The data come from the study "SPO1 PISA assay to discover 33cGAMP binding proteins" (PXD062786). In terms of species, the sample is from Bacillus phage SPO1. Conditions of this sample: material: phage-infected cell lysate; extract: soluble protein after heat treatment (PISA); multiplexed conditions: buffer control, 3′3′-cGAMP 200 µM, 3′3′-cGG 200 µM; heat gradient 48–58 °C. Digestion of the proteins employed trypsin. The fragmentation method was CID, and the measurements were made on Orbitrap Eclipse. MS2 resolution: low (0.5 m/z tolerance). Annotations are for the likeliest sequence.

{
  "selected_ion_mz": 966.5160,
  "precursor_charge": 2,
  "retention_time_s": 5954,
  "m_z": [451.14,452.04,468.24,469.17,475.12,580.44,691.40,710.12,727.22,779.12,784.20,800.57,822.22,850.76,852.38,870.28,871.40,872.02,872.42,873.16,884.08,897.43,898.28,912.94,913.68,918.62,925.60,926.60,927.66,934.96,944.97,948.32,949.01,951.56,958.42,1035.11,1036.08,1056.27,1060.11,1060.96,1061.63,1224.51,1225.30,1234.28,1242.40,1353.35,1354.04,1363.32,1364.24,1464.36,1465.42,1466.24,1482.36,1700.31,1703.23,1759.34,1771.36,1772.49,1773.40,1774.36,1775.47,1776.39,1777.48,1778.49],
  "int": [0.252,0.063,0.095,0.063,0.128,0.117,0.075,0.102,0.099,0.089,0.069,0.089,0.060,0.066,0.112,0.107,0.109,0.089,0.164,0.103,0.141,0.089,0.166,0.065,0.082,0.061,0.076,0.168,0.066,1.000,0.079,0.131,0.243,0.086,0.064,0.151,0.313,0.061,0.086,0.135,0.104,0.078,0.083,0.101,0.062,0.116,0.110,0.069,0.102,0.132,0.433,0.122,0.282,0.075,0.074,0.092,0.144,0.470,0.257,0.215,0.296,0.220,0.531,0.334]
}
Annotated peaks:
ion	m/z
y1 +K[TMTpro]	451.14
y2 +E	580.44
y4 +YE	872.42
b1 +[TMTpro]-Y	468.24
b4 +TGT	727.22
b5 +G	784.20
b6 +I	897.43
y3-H2O	691.40
y1 isotope	452.04
Proposed peptides:
#1 [TMTpro]-YTGTGIYYEEK[TMTpro]: 0.85
Mods: a TMTpro tag on the N-terminus and a TMTpro tag on K11; Error: +0.1 ppm; Intensity explained: 10%; Cleavages seen: 7 of 10; Source protein: Ribonucleoside-diphosphate reductase (2.9, B6V2M9); Position in protein: 651-661; Protein's organism: Bacillus phage; Observed mass: 1931.017 Da; Termini: one end was not made by the enzyme; Stretches of unproven order: T2-T4, Y8-E9